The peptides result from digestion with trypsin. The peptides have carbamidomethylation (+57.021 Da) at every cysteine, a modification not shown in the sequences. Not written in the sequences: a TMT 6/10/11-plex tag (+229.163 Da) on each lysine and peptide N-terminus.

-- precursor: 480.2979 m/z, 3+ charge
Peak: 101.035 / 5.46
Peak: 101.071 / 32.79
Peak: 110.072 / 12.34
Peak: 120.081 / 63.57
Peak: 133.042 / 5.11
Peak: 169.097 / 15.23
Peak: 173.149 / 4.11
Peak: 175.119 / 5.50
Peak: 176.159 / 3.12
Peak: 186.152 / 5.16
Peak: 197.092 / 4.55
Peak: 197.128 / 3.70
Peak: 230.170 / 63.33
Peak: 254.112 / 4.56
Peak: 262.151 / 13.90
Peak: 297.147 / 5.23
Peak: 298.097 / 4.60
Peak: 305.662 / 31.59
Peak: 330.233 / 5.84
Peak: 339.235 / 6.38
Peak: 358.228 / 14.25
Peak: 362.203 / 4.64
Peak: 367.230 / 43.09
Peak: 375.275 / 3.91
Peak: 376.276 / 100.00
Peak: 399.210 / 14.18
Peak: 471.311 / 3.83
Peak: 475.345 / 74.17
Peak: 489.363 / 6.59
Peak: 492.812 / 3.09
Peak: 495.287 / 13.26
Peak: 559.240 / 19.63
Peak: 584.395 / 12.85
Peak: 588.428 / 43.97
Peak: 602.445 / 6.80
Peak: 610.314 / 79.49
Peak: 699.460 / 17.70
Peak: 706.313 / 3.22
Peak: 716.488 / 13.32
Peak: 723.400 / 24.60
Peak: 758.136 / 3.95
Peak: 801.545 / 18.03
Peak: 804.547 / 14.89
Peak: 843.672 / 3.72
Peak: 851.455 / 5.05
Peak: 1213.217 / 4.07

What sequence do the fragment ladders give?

The precursor sits at m/z 480.2979 with charge 3+, so the neutral mass is 1437.872 Da.

y series, read from the C-terminus, starting from water plus a proton (19.018):
y1 376.276: +357.258 = K(+229.16)
y2 475.345: +99.069 = V
y3 588.428: +113.083 = L/I
y4 716.488: +128.060 = Q
What is left from the last y ion to MH+: 722.39 = an unread stretch

Reading the b ions from the N-terminus, with a proton (1.007) as the start:
b1 367.230: +366.223 = H with the terminal +229.16
b2 495.287: +128.057 = Q
b3 610.314: +115.027 = D
b4 723.400: +113.086 = L/I
b5 851.455: +128.055 = Q
(MH+ - H2O) less the final b ion: 569.41 = an unread stretch

Calculated mass 1437.871 Da; matched peptide HQDLQLVK. The steps do not tell L from I, so the letters chosen there are not shown by the ladders.

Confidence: 99%
Interpreted peaks: 101.071 -> immonium Q, 110.072 -> immonium H, 230.170 -> whole tag, 297.147 -> b3-NH3++, 305.662 -> b3++, 339.235 -> a1, 362.203 -> b4++, 367.230 -> b1, 376.276 -> y1, 475.345 -> y2, 495.287 -> b2, 588.428 -> y3, 610.314 -> b3, 699.460 -> y4-NH3, 716.488 -> y4, 723.400 -> b4, 851.455 -> b5